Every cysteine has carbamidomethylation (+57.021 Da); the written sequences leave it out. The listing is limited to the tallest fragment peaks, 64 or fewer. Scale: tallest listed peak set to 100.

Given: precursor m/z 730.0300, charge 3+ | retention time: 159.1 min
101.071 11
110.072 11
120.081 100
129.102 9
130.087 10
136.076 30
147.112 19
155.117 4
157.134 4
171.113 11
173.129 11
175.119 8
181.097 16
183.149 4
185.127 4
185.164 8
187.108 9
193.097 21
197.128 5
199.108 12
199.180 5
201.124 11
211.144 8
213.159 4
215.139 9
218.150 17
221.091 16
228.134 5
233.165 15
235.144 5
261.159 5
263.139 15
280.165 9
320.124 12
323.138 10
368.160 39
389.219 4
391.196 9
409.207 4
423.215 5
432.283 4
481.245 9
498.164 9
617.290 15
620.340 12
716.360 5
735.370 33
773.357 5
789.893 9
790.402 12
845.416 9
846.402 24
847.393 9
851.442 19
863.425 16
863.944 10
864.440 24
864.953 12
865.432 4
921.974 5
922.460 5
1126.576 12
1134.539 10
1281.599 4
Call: GYFIQPTVFGDVQDGMTIAK isolated at M+1
Estimated confidence: 90%
Molecular formula: C100H151N23O30S | Monoisotopic mass: 2186.0718 Da | Backbone bonds with an ion: 12 of 19 | From protein: Aldehyde dehydrogenase, mitochondrial (ALDH2, P05091) | Location: 395-414 | Protein's organism: Homo sapiens | Neutral mass: 2187.068 Da (M+1 peak)
Assignments: 120.081 is imm F; 368.160 is b3; 735.370 is y7; 136.076 is imm Y; 846.402 is y8-NH3; 193.097 is a2; 147.112 is y1; 218.150 is y2; 181.097 is internal PT-H2O; 863.425 is y8; 221.091 is b2; 233.165 is internal FI-CO; 617.290 is internal PTVFGD; 199.108 is internal PT; 320.124 is internal FGD; 620.340 is y6; 171.113 is internal PT-CO; 201.124 is y2-NH3; 101.071 is imm Q; 130.087 is y1-NH3; 1134.539 is y11; 481.245 is b4; 845.416 is y8-H2O; 215.139 is internal TI; 789.893 is y15++; 129.102 is y1-H2O; 261.159 is internal FI; 228.134 is internal VQ; 423.215 is y8-H2O++; 197.128 is internal TI-H2O; 432.283 is y4; 157.134 is internal IA-CO; 1281.599 is y12; 389.219 is internal FIQ; 185.127 is internal IA

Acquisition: Sampled organism(s): Homo sapiens. Recorded for this sample: material: prostate tissue, FFPE radical prostatectomy; method: Super-SILAC spike-in standard, Q Exactive; extract: whole cell protein extract, FASP digest, SAX fractionation. Protease for the digest: trypsin. Dissociation method: HCD.